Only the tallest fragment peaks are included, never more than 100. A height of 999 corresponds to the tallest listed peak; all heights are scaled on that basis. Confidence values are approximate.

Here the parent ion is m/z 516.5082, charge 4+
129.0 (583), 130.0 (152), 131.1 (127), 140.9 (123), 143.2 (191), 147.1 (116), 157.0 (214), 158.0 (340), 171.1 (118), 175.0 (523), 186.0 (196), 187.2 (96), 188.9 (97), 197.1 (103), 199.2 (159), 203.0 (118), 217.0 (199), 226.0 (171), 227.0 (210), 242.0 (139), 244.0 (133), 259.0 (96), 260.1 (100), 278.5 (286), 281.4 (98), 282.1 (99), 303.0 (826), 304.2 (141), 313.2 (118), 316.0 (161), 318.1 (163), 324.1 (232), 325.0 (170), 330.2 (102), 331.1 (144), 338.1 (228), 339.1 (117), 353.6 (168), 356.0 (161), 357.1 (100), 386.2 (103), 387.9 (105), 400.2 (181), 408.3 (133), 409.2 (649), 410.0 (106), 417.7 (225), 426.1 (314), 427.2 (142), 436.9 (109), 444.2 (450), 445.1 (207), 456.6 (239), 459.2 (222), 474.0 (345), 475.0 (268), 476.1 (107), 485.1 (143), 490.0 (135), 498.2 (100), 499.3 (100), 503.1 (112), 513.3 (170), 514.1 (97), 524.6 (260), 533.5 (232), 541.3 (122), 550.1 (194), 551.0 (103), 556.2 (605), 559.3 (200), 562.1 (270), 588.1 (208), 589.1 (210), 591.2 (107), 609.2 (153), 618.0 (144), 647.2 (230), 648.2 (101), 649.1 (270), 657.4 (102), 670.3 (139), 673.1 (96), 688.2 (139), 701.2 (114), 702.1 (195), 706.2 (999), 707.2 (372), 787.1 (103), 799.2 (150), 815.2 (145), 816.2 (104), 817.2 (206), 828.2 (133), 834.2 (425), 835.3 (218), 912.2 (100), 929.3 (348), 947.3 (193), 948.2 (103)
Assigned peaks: y7 706.2; y2 303.0; y1 175.0; b4 444.2; y8 834.2; y7 isotope 707.2; y9^2 474.0; b4-18 426.1; y5 562.1; y6 649.1; y8 isotope 835.3; y11^2 559.3; y9 947.3; b7 799.2; b3 331.1; b5 541.3; b2 203.0; y9 isotope 948.2
Peptide candidates:
#1 SDKLPEEM(ox)GLLQGSSGDKR - 99%
Chemical formula: C84H143N25O33S | Calculated mass: 2062.0001 Da | Explained intensity: 30% | Bonds covered: 13 of 18 | Observed mass: 2062.004 Da | Residues the ladder does not order: S1-D2, G9-L10, S15-D17

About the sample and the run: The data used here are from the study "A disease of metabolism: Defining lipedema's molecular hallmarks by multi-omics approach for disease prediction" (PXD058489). The sample under study is from Homo sapiens. The sample: run type: fraction series; material: subcutaneous adipose tissue; fraction: gel slice 1. The protease used was trypsin. Instrument for these spectra: Orbitrap Fusion Lumos. Fragments were measured at unit resolution, so match them within 0.5 m/z.